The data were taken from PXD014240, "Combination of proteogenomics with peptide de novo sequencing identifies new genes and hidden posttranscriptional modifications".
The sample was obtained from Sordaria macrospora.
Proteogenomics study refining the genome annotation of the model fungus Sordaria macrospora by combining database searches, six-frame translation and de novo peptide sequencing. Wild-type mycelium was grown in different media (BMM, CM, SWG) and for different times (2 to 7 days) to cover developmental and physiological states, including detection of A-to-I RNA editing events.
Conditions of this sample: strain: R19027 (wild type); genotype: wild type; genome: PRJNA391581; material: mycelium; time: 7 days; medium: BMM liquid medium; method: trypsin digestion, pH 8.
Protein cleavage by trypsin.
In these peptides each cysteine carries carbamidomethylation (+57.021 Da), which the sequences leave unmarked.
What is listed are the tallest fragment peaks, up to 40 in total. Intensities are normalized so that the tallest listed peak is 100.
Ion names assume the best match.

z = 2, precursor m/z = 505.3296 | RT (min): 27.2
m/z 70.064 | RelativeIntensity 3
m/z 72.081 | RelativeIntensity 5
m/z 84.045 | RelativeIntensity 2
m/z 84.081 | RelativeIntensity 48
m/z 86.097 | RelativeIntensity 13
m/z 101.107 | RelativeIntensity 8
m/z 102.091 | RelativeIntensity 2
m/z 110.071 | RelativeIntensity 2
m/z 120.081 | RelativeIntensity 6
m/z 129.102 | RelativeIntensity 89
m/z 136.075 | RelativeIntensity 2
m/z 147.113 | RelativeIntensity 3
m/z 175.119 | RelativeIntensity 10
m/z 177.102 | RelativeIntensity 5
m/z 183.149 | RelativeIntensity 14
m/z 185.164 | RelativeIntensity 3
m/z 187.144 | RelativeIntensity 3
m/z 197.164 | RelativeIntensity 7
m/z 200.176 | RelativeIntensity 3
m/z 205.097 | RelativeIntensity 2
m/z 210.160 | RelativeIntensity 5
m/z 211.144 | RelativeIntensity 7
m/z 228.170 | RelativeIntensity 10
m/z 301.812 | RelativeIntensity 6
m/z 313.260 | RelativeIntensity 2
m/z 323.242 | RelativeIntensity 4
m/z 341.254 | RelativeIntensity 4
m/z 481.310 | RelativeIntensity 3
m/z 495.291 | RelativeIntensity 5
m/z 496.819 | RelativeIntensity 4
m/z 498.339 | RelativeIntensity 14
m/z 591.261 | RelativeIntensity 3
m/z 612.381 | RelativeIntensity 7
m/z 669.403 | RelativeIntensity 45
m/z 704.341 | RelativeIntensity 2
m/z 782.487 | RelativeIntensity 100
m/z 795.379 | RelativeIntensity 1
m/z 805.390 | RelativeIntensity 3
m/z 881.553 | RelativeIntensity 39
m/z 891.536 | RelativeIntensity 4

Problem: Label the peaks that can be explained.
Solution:
* 175.119 = y1
* 498.339 = y4
* 612.381 = y5
* 669.403 = y6
* 782.487 = y7
* 881.553 = y8
* 228.170 = b2
* 341.254 = b3
* 481.310 = y4-NH3
* 210.160 = b2-H2O
* 211.144 = b2-NH3
* 323.242 = b3-H2O
* 495.291 = b5-NH3
* 101.107 = a1
* 200.176 = a2
* 313.260 = a3
* 496.819 = prec-NH3++
* 70.064 = imm P
* 72.081 = imm V
* 84.081 = imm K-NH3
* 86.097 = imm L/I

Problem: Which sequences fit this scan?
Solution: KVIGNPLLR
Confidence: secure, 99%

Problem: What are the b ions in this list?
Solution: b2 and b3.

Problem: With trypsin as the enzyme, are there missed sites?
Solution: The enzyme failed to cut after K1, giving a count of 1.

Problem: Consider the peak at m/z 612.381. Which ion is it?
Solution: What appears at m/z 612.381 is y5, namely the last 5 residues (NPLLR), charge 1+.